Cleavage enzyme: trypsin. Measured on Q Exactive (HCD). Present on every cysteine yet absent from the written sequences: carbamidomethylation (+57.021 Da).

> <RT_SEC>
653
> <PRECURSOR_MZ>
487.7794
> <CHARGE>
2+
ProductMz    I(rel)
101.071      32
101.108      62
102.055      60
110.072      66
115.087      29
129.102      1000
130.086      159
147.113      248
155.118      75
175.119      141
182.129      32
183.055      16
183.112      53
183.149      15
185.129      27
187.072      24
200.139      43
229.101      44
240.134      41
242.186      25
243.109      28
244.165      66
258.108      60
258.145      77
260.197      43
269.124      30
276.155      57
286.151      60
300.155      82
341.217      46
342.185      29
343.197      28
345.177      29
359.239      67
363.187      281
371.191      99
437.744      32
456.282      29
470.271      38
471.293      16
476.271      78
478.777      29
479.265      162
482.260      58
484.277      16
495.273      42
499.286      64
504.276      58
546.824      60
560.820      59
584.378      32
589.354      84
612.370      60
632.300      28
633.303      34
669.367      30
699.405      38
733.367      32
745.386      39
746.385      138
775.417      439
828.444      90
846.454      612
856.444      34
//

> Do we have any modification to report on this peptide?
The answer is no.

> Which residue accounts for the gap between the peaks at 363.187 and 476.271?
Observed 113.084, residue mass 113.084, matched to leucine or isoleucine (L/I).

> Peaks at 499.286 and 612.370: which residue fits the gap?
The distance between the peaks is 113.084, which fits the residue mass of leucine or isoleucine (L/I), 113.084.

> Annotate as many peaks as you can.
147.113 -> y1, 276.155 -> y2, 363.187 -> y3, 476.271 -> y4, 589.354 -> y5, 775.417 -> y7, 846.454 -> y8, 200.139 -> b2, 499.286 -> b5, 612.370 -> b6, 699.405 -> b7, 828.444 -> b8, 129.102 -> y1-H2O, 130.086 -> y1-NH3, 258.145 -> y2-H2O, 345.177 -> y3-H2O, 182.129 -> b2-H2O, 183.112 -> b2-NH3, 240.134 -> b3-NH3, 482.260 -> b5-NH3, 101.108 -> a1, 471.293 -> a5, 584.378 -> a6, 478.777 -> parent-H2O++, 479.265 -> parent-NH3++, 187.072 -> internal GE, 258.108 -> internal AGE, 300.155 -> internal GEL, 371.191 -> internal AGEL, 102.055 -> immonium E

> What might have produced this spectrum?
{"KAGELISEK": "strong"}

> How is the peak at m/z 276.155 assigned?
The peak at m/z 276.155 is y2: the last 2 residues (EK), charge 1+.